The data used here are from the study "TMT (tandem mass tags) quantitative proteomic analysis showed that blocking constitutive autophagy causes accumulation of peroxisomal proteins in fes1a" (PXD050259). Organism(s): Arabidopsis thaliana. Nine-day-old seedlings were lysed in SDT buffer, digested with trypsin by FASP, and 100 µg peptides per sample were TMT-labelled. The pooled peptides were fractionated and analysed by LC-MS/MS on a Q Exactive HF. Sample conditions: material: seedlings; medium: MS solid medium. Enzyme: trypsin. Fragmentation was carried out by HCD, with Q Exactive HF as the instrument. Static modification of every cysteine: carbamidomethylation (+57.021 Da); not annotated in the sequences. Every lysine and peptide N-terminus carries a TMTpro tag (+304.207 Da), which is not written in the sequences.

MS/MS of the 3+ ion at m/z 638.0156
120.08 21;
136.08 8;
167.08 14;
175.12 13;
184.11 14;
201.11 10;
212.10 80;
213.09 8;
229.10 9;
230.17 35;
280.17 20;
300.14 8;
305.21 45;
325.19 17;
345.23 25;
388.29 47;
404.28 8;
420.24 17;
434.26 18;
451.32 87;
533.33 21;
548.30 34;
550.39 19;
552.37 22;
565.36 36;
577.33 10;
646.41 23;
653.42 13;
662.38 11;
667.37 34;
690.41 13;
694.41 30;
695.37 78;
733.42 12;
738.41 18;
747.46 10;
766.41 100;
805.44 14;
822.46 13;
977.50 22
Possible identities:
  EGGFAPNIQENK (prob. 0.99)
Modifications: only the fixed ones
Elemental formula: C72[13C]14H136N18[15N]4O26
Calculated monoisotopic mass: 1911.0347 Da
Precursor mass error: -5.1 ppm
Matched intensity: 64%
Cleavages seen: 9 of 11
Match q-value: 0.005
Observed mass: 1911.025 Da
Specificity: one end was not made by the enzyme
Residues whose order the peaks leave open: P6-N7
Peak labels: y1 = 451.32 | y2 = 565.36 | y3 = 694.41 | y4 = 822.46 | b1 = 434.26 | b3 = 548.30 | b4 = 695.37 | b5 = 766.41 | b7 = 977.50 | y4-NH3 = 805.44 | a4 = 667.37 | a5 = 738.41 | internal-PN-CO = 184.11 | internal-PN = 212.10 | internal-PNI = 325.19 | immonium F = 120.08 | whole tag = 305.21